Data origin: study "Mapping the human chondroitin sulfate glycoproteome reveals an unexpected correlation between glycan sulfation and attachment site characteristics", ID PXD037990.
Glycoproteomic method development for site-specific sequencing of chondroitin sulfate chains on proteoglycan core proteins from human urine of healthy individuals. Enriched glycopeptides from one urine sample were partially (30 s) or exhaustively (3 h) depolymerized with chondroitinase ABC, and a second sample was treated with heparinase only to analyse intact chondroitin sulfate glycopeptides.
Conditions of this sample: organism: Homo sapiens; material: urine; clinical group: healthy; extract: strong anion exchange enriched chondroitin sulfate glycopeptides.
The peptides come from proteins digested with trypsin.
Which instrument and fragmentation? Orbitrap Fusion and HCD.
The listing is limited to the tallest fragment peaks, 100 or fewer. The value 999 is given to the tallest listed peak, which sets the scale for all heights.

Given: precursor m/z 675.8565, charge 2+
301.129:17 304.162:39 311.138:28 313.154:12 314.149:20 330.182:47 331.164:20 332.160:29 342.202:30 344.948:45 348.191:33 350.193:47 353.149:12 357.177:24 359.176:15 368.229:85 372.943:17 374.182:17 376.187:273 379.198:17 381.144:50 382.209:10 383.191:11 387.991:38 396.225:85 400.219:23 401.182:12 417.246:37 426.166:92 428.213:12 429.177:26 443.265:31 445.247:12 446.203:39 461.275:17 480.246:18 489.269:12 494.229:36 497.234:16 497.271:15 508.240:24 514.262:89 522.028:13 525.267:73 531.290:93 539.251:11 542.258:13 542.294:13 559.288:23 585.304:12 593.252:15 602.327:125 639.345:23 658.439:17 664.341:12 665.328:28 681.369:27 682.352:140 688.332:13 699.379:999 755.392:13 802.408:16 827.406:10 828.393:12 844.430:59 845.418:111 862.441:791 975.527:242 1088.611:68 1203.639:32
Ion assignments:
ion	m/z
y(2)+	304.162
int(YPA)	332.160
int(DLI)	342.202
a(3)+	348.191
y(6)++	350.193
int(NLE)	357.177
b(3)+	376.187
int(PANL)	396.225
y(3)-NH3+	400.219
y(3)+	417.246
int(ANLE)	428.213
int(IYPA)	445.247
int(YPAN)	446.203
a(4)+	461.275
b(4)+	489.269
y(4)-NH3+	514.262
int(PANLE)	525.267
y(4)+	531.290
y(5)-NH3+	585.304
y(5)+	602.327
y(6)-H2O+	681.369
y(6)-NH3+	682.352
y(6)+	699.379
b(7)-H2O+	802.408
y(7)-H2O+	844.430
y(7)-NH3+	845.418
y(7)+	862.441
y(8)+	975.527
y(9)+	1088.611
y(10)+	1203.639
Candidate peptides:
1) FDLIYPANLER, almost certain, 99%
Molecular formula: C63H95N15O18; Precursor mass error: +0.4 ppm; Intensity explained: 79%; Cleavages seen: 9 of 10; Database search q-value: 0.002; Observed mass: 1349.698 Da; Termini: one end was not made by the enzyme